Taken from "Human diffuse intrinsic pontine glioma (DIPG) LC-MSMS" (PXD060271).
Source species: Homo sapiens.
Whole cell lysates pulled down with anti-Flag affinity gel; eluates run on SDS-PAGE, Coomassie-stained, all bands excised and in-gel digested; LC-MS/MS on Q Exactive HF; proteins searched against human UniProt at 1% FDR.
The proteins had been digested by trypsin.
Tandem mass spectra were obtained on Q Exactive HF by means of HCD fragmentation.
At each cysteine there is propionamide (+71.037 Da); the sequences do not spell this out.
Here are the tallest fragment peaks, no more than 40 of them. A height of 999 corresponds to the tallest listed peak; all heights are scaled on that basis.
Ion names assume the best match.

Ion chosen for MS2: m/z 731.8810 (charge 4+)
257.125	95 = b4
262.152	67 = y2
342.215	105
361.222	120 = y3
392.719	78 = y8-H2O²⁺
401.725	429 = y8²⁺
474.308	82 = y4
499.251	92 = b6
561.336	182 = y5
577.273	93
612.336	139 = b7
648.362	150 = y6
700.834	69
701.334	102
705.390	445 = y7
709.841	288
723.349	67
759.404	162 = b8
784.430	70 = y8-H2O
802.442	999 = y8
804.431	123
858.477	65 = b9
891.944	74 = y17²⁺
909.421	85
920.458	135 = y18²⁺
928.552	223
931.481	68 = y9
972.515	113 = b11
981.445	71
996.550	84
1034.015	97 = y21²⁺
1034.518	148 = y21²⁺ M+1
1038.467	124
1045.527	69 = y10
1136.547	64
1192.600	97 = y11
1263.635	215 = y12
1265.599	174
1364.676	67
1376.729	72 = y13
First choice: AAGGIELFVGGIGPDGHIAFNEPGSSLVSR (99%)
Modified residues: none
Calculated monoisotopic mass: 2923.4828 Da
Intensity explained: 71%
Cleavages seen: 20 of 29
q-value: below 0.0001
Protein: Glucosamine-6-phosphate deaminase 1 (GNPDA1, P46926)
Organism: Homo sapiens
Observed mass: 2923.495 Da
Order not shown by the fragments: A1-G4, I5-E6, P14-H17, S29-R30